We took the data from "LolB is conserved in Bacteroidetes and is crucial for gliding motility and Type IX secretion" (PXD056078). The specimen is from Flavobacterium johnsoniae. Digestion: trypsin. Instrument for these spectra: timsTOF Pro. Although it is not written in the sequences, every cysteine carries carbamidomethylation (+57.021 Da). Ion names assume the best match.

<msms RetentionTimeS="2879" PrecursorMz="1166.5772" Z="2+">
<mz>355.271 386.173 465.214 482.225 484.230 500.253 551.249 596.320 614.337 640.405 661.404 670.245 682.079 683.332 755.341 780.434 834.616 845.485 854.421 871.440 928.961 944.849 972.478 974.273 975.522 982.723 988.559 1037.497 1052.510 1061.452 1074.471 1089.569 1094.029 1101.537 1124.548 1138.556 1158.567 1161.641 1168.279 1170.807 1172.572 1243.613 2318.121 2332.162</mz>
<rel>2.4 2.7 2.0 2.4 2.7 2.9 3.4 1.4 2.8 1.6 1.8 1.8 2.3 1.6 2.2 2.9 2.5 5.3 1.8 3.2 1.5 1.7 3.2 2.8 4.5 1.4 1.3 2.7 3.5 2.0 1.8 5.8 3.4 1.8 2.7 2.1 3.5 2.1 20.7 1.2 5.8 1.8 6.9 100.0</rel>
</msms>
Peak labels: 2332.162 (precursor); 1172.572 (b11); 1089.569 (y10); 975.522 (y9); 1052.510 (y20^2); 871.440 (b8); 972.478 (b9); 482.225 (b5-17); 755.341 (b7-17); 1243.613 (b12); 1101.537 (b10); 854.421 (b8-17)
Rank 1: IDNGVLCVTEAANMPSTLDAIK
Reliability: probable
Next best: none in contention
Modifications: only the fixed ones
Monoisotopic mass: 2331.1450 Da
Precursor mass error: -2.2 ppm
Bonds covered: 7 of 21
Neutral mass: 2331.140 Da
Peptide ends: one end was not made by the enzyme